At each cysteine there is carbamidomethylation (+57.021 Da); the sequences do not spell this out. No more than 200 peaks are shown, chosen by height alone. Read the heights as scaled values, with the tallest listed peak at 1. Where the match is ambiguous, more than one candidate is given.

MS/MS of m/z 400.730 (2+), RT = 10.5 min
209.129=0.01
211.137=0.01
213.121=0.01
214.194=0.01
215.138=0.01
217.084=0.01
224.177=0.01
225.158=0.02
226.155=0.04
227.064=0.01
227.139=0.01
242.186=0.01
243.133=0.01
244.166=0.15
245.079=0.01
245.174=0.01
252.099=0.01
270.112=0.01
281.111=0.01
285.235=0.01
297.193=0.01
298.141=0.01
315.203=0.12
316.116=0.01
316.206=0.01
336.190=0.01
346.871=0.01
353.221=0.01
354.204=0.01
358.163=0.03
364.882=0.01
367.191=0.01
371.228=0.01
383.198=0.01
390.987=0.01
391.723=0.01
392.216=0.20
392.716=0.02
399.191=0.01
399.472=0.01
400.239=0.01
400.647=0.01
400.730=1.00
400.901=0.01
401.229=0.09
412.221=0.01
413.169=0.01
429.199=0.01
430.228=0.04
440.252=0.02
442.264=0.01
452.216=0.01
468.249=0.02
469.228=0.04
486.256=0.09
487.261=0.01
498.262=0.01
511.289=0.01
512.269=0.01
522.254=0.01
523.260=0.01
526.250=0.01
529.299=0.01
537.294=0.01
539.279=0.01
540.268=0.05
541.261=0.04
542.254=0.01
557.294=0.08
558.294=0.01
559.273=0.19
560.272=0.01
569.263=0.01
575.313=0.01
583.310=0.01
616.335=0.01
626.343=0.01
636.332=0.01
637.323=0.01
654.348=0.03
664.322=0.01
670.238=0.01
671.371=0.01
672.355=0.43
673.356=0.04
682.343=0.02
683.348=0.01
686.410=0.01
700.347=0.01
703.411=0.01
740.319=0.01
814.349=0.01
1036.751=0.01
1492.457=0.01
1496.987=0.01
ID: KLEDAPK, probability 99%
Formula: C35H61N9O12 | Matched intensity: 94% | Bond coverage: 6 of 6 | Measured neutral mass: 799.445 Da | Order not shown by the fragments: none
Peaks accounted for: 244.166 [y(2)]; 315.203 [y(3)]; 430.228 [y(4)]; 559.273 [y(5)]; 672.355 [y(6)]; 242.186 [b(2)]; 371.228 [b(3)]; 486.256 [b(4)]; 557.294 [b(5)]; 654.348 [b(6)]; 226.155 [y(2)-H2O]; 227.139 [y(2)-NH3]; 297.193 [y(3)-H2O]; 412.221 [y(4)-H2O]; 541.261 [y(5)-H2O]; 542.254 [y(5)-NH3]; 224.177 [b(2)-H2O]; 225.158 [b(2)-NH3]; 353.221 [b(3)-H2O]; 354.204 [b(3)-NH3]; 468.249 [b(4)-H2O]; 469.228 [b(4)-NH3]; 539.279 [b(5)-H2O]; 540.268 [b(5)-NH3]; 636.332 [b(6)-H2O]; 637.323 [b(6)-NH3]; 214.194 [a(2)]; 529.299 [a(5)]; 391.723 [p-H2O^2]; 392.216 [p-NH3^2]; 400.730 [p^2]; 215.138 [internal-LE-CO]; 243.133 [internal-LE]; 316.116 [internal-EDA]; 358.163 [internal-LED]; 413.169 [internal-EDAP]; 429.199 [internal-LEDA]; 316.206 [y(3) 13C]; 392.716 [p-NH3^2 13C]; 401.229 [p^2 13C]; 487.261 [b(4) 13C]; 558.294 [b(5) 13C]; 560.272 [y(5) 13C]; 673.356 [y(6) 13C]

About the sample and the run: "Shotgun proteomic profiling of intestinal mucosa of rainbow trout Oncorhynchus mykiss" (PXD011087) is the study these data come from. The biological source of the sample is Oncorhynchus mykiss. Conditions of this sample: material: posterior intestinal mucosa; treatment: Yersinia ruckeri biotype 2 (A7959-11) bath exposure; time: 3 days post exposure; extract: FASP tryptic digest. Protease used: trypsin. Spectrometer: TripleTOF 5600.